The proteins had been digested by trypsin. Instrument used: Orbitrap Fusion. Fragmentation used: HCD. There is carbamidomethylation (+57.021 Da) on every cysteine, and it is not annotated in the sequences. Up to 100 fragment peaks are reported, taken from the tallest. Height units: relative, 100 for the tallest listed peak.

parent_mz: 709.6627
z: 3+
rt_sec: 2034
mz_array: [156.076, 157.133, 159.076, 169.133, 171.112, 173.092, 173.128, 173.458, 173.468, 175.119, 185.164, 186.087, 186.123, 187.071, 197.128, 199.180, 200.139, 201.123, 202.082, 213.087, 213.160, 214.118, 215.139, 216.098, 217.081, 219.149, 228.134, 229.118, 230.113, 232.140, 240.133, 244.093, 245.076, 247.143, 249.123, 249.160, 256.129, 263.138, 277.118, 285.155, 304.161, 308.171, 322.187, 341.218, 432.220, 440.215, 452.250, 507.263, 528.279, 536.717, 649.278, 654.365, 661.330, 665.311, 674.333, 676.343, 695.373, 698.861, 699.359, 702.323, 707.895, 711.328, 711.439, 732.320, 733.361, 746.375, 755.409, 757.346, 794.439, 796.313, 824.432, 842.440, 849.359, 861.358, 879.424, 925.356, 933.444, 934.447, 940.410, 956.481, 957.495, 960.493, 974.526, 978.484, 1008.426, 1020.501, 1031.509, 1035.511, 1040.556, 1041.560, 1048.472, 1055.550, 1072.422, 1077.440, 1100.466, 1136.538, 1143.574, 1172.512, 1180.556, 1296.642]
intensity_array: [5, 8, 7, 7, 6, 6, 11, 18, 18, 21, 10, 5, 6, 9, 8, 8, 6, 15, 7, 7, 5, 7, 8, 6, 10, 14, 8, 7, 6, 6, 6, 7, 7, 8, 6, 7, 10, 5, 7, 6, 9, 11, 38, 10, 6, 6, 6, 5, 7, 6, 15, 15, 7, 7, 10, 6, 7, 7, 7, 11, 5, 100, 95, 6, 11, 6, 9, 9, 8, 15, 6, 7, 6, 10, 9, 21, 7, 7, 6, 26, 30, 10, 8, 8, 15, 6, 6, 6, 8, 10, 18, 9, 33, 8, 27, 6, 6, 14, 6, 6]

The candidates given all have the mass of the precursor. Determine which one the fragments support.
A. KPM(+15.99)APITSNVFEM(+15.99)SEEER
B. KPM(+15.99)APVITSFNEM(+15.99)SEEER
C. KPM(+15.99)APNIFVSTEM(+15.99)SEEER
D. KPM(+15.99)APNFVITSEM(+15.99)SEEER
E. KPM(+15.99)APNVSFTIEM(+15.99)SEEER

KPM(+15.99)APITSNVFEM(+15.99)SEEER, listed as A.

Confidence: 0.99
Peak labels: y8 at 1072.422, b9 at 956.481, y1 at 175.119, y7 at 925.356, b6 at 654.365, y8-CH4SO at 1008.426, y6 at 796.313, y5 at 649.278, y7-CH4SO at 861.358, b10 at 1055.550, y2 at 304.161, b7 at 755.409, b10++ at 528.279, b8 at 842.440, y8++ at 536.717, b8-H2O at 824.432